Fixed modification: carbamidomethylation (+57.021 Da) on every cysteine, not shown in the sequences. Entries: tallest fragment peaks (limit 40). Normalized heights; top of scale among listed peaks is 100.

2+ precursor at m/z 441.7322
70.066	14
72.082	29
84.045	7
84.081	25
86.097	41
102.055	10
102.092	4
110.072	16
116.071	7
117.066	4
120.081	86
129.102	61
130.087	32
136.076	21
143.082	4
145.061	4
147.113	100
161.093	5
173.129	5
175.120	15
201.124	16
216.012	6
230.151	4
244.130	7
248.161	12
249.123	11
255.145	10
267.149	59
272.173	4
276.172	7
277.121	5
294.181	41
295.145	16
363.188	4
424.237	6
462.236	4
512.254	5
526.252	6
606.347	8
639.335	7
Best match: SGVLYDTK (near certain)
Mods: none; Theoretical neutral mass: 881.4494 Da; Error: +0.5 ppm; Share of listed intensity explained: 49%; Bond coverage: 6 of 7; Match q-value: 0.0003; Organism: Ectocarpus siliculosus; Precursor neutral mass: 881.450 Da; Order not fixed by the main ion series: S1-G2
Peak assignments: 147.113 y(1) | 129.102 y(1)-H2O | 86.097 imm. L/I | 130.087 y(1)-NH3 | 72.082 imm. V | 84.081 imm. K-NH3 | 136.076 imm. Y | 248.161 y(2) | 639.335 y(5) | 244.130 b(3) | 526.252 y(4) | 117.066 a(2) | 145.061 b(2) | 363.188 y(3) | 230.151 y(2)-H2O

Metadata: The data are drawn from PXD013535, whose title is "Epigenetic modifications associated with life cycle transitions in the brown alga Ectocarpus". The origin of the sample is Ectocarpus siliculosus. Conditions of this sample: strain: Ec32; material: histones from isolated nuclei; extract: acid-extracted histones, SDS-PAGE gel band, protease digest. Proteolytic enzyme: trypsin. Measured on Q Exactive HF-X (HCD).